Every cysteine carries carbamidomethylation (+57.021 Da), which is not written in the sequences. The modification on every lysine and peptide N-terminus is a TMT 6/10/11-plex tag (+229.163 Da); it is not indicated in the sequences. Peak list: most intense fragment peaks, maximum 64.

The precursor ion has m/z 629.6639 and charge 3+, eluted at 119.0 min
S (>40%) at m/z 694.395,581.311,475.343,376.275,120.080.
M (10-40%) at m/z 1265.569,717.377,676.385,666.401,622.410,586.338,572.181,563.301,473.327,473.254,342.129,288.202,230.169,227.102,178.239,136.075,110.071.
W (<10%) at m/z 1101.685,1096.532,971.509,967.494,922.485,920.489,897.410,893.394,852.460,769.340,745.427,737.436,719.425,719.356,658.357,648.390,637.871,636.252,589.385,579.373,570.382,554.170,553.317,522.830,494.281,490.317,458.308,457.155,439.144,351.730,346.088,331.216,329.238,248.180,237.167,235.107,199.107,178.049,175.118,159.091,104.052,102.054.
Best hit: TYSLPEDDDFVK, confident
Modified residues: only the fixed ones
Calculated mass: 1885.9715 Da
Matched intensity: 67%
Cleavages seen: 11 of 11
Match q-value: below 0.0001
Protein: Coiled-coil domain-containing protein 93 (CCDC93, A0ABI7WLX0)
Position in protein: 149-160
Taxon: Felis catus
Peak labels:
| m/z | ion |
|---|---|
| 376.275 | y1 +K |
| 475.343 | y2 +V |
| 622.410 | y3 +F |
| 737.436 | y4 +D |
| 852.460 | y5 +D |
| 967.494 | y6 +D |
| 1096.532 | y7 +E |
| 331.216 | b1 +T |
| 494.281 | b2 +Y |
| 581.311 | b3 +S |
| 694.395 | b4 +L |
| 920.489 | b6 +PE |
| 1265.569 | b9 +DDD |
| 719.425 | y4-18 |
| 563.301 | b3-18 |
| 676.385 | b4-18 |
| 553.317 | a3 |
| 666.401 | a4 |
| 199.107 | int. PE-28 |
| 227.102 | int. PE |
| 342.129 | int. PED |
| 346.088 | int. DDD |
| 457.155 | int. PEDD |
| 572.181 | int. PEDDD |
| 102.054 | E immonium |
| 120.080 | F immonium |
| 136.075 | Y immonium |
| 230.169 | cleaved tag |

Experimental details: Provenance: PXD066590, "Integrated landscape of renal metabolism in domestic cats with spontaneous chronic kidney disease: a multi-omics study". The sample was obtained from Felis catus. Experimental condition: material: kidney cortex. Peptides were produced with trypsin as the protease. The mass spectrometer used for acquisition was Orbitrap Fusion Lumos.